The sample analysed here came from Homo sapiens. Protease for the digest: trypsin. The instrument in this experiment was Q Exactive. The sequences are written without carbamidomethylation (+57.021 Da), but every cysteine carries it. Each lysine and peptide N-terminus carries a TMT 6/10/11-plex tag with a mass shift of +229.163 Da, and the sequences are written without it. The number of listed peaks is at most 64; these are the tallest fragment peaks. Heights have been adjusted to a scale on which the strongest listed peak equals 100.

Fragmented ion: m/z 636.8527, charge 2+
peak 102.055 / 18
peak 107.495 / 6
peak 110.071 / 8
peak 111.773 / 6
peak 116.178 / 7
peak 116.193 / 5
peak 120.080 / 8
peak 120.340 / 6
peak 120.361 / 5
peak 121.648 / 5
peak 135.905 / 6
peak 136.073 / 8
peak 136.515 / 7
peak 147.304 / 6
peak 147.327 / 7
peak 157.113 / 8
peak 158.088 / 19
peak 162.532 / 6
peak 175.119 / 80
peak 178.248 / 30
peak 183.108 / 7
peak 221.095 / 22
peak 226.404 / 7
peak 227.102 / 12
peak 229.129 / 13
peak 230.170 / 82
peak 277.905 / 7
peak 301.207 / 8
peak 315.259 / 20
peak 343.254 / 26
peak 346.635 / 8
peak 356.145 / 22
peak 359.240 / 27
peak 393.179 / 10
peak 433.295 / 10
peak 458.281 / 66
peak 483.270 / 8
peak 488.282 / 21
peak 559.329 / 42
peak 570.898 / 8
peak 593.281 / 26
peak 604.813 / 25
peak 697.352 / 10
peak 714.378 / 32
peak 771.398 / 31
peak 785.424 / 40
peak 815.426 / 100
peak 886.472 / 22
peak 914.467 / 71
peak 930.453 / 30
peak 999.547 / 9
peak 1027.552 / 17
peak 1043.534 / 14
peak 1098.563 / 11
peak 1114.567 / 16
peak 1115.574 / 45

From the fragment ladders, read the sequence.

Precursor neutral mass is 1271.691 Da (m/z 636.8527, charge state 2+).

y ladder from the C-terminus, baseline water + proton = 19.018:
y1 175.119: +156.101 = R
y3 359.240: +184.121 = a gap consistent with A + L/I
y4 488.282: +129.042 = E
y6 714.378: +226.096 = a gap consistent with E + P
y7 815.426: +101.048 = T
y8 930.453: +115.027 = D
Mass difference, last y ion to MH+: 342.25 = L/I with the terminal +229.16

b ions read from the N-terminal end; the starting point is a proton (1.007):
b1 343.254: +342.247 = L/I with the terminal +229.16
b2 458.281: +115.027 = D
b3 559.329: +101.048 = T
b5 785.424: +226.095 = a gap consistent with E + P
b6 914.467: +129.043 = E
b7 1027.552: +113.085 = L/I
From: last b ion; to: whole peptide (MH+ - H2O); difference: 227.14 = a gap consistent with A + R, or L/I + N, or Q + V

Joining the ladders at b 1027.552 and y 175.119: 71.03 = A

These steps get as far as LDT<226.095>ELAR, leaving the gaps open. Mass does not tell L from I, so L stands for either.

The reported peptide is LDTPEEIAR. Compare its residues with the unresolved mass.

PE weighs 226.095, for the gap of 226.095.
Peptide mass: 1271.692 Da (calculated).

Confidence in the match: confident, 99%
Fragment ions: [(102.055, "imm. E"), (175.119, "y1"), (227.102, "int(PE)"), (229.129, "y2-NH3"), (230.170, "intact tag"), (315.259, "a1"), (343.254, "b1"), (356.145, "int(PEE)"), (359.240, "y3"), (458.281, "b2"), (488.282, "y4"), (559.329, "b3"), (697.352, "y6-NH3"), (714.378, "y6"), (785.424, "b5"), (815.426, "y7"), (886.472, "a6"), (914.467, "b6"), (930.453, "y8"), (1027.552, "b7")]